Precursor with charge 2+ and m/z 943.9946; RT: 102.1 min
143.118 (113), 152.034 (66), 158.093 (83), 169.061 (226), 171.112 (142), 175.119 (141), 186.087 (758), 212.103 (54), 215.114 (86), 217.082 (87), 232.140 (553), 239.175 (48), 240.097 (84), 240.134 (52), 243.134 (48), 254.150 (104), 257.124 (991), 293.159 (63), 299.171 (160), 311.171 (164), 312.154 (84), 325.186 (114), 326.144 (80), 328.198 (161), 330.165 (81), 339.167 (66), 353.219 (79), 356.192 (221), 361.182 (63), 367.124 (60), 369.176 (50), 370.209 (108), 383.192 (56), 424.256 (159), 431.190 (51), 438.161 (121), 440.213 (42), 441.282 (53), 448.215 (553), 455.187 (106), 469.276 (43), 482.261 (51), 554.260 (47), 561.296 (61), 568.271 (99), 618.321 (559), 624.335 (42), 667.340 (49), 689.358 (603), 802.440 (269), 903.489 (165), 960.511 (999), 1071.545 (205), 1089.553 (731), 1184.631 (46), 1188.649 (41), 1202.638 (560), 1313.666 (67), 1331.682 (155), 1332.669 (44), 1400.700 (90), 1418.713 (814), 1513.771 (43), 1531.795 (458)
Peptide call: GQAVISEIEGTIAGISEGR (high)
Chemical formula: C79H135N23O30
Mass error: +0.1 ppm
Bonds covered: 17 of 18
Organism: Priestia megaterium
Order not fixed by the main ion series: G1-Q2
Fragment assignments:
- 175.12: y1
- 232.14: y2
- 361.18: y3
- 448.22: y4
- 561.30: y5
- 618.32: y6
- 689.36: y7
- 802.44: y8
- 903.49: y9
- 960.51: y10
- 1089.55: y11
- 1202.64: y12
- 1331.68: y13
- 1418.71: y14
- 1531.80: y15
- 186.09: b2
- 257.12: b3
- 356.19: b4
- 469.28: b5
- 215.11: y2-NH3
- 431.19: y4-NH3
- 1071.55: y11-H2O
- 1184.63: y12-H2O
- 1313.67: y13-H2O
- 1400.70: y14-H2O
- 169.06: b2-NH3
- 240.10: b3-NH3
- 339.17: b4-NH3
- 667.34: b7-H2O
- 158.09: a2
- 328.20: a4
- 441.28: a5
- 143.12: int. AV-CO
- 171.11: int. AV
- 217.08: int. SE
- 243.13: int. EI
- 299.17: int. QAV
- 312.15: int. ISE-H2O
- 330.17: int. ISE

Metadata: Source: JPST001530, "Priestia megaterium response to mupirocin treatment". Taxon: Priestia megaterium NBRC 15308 = ATCC 14581. Recorded for this sample: strain: NBRC 15308 (ATCC 14581). Cleavage enzyme: trypsin. MS instrument: Q Exactive.